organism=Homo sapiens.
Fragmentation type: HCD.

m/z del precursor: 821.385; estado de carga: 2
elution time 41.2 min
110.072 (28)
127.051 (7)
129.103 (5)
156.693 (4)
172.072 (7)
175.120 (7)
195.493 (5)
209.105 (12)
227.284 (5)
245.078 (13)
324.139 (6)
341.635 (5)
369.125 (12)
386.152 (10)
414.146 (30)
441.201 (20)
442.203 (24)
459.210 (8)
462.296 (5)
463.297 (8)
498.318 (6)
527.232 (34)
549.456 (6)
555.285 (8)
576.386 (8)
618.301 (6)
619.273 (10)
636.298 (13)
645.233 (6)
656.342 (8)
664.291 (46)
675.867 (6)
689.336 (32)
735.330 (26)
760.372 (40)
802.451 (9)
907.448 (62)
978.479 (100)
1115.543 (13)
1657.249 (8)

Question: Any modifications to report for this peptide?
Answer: Yes, specifically cyclisation to pyroglutamate on the N-terminus.

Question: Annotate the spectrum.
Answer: 110.072 [H immonium]; 172.072 [int GN]; 175.120 [y1]; 209.105 [int HA]; 386.152 [a4]; 414.146 [b4]; 527.232 [b5]; 618.301 [y5]; 636.298 [a6]; 664.291 [b6]; 689.336 [y6]; 735.330 [b7]; 760.372 [y7]; 907.448 [y8]; 978.479 [y9]; 1115.543 [y10]

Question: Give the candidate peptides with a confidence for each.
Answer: [Gln->pyro-Glu]-QMGNLHAFAANNTNR 99%

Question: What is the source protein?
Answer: Protein lin-9 homolog (LIN9, Q5TKA1), residues 527 to 541.

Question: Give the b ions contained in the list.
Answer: b4, b5, b6 and b7.